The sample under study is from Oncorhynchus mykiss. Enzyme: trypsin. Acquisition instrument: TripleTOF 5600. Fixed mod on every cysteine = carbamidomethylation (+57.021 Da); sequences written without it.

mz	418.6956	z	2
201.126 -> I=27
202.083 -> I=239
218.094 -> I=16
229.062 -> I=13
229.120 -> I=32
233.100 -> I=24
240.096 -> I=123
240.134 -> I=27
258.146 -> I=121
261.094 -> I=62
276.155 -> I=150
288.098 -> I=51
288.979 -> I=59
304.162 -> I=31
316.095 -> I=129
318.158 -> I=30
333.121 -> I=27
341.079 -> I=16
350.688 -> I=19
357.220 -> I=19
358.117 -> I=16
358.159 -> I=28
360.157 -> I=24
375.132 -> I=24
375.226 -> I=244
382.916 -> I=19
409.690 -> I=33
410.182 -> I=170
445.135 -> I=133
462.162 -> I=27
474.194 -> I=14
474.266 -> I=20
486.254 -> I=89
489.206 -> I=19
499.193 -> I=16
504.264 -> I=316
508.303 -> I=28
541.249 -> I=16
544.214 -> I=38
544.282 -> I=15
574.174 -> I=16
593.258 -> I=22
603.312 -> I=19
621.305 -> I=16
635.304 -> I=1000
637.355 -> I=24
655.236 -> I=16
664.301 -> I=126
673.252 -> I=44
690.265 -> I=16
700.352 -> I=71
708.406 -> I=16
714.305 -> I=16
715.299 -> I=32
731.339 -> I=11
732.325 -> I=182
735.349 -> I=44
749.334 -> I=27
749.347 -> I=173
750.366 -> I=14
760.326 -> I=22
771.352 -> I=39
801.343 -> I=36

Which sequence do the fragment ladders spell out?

The precursor, m/z 418.6956 with charge state 2+, has neutral mass 835.377 Da.

Take water plus a proton (19.018) as the start and read the y series from the C-terminus:
y2 276.155: +257.137 = maybe E + K, or R + T; order not shown
y3 375.226: +99.071 = V
y4 504.264: +129.038 = E
y5 635.304: +131.040 = M
y6 749.347: +114.043 = N
The last y ion falls 87.04 short of MH+, which corresponds to S

b series, reading in from the N-terminus, initial value a proton (1.007):
b2 202.083: +201.076 = maybe N + S; order not shown
b3 333.121: +131.038 = M
b4 462.162: +129.041 = E
b6 690.265: +228.103 = maybe D + L/I, or E + V, or M + P, or N + N; order not shown
From: last b ion; to: whole peptide (MH+ - H2O); difference: 128.11 = K

Joining the ladders at b 690.265 and y 276.155: 129.03 = E

The peptide matched here is SNMEVEK; its mass is calculated as 835.375 Da.

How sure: 0.99
Interpreted peaks: b2 = 202.083, internal EV = 229.120, y2-H2O = 258.146, y2 = 276.155, b3-NH3 = 316.095, y5++ = 318.158, b3 = 333.121, internal EVE = 358.159, internal MEV = 360.157, internal NME = 375.132, y3 = 375.226, precursor-H2O++ = 409.690, precursor-NH3++ = 410.182, b4-NH3 = 445.135, b4 = 462.162, y4-H2O = 486.254, y4 = 504.264, b5-NH3 = 544.214, y5 = 635.304, b6-NH3 = 673.252, b6 = 690.265, y6-H2O = 731.339, y6-NH3 = 732.325, y6 = 749.347